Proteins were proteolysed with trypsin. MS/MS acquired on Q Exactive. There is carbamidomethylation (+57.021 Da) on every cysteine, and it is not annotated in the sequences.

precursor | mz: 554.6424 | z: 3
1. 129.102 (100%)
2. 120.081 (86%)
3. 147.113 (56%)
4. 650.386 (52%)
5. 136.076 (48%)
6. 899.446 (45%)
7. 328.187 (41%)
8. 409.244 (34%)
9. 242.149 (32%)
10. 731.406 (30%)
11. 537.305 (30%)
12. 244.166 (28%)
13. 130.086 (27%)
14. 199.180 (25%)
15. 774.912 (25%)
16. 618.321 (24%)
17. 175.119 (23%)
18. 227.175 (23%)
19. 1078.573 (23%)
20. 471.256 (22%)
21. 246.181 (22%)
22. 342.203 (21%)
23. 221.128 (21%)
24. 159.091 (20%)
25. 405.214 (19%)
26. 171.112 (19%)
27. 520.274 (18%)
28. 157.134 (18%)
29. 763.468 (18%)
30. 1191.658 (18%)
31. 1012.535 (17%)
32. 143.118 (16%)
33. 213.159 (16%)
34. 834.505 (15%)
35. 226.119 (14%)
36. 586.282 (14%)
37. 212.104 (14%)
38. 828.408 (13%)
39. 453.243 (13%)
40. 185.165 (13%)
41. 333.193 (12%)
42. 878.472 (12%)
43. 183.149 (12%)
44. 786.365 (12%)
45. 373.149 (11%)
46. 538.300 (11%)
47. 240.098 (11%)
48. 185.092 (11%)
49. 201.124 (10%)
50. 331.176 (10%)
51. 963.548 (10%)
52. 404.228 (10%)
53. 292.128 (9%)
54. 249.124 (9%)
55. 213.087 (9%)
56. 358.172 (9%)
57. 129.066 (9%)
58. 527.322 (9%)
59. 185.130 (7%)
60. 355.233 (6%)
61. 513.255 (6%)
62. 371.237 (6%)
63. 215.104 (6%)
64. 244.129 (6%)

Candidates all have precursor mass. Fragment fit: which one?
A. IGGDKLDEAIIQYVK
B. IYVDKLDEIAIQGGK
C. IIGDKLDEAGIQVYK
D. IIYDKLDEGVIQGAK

A fits best.

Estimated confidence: 99%
Assigned peaks: 129.102: y(1)-H2O | 130.086: y(1)-NH3 | 136.076: Imm-Y | 143.118: a(2) | 147.113: y(1) | 157.134: int AI-CO | 171.112: b(2) | 185.130: int AI | 199.180: int II-CO | 227.175: int II | 242.149: int IQ | 244.129: int DK | 246.181: y(2) | 292.128: int QY | 355.233: int IIQ | 358.172: int GGDK | 405.214: int IQY | 409.244: y(3) | 453.243: b(5)-H2O | 471.256: b(5) | 520.274: y(4)-NH3 | 537.305: y(4) | 650.386: y(5) | 763.468: y(6) | 774.912: y(14) 2+ | 828.408: b(8) | 834.505: y(7) | 899.446: b(9) | 963.548: y(8) | 1012.535: b(10) | 1078.573: y(9) | 1191.658: y(10)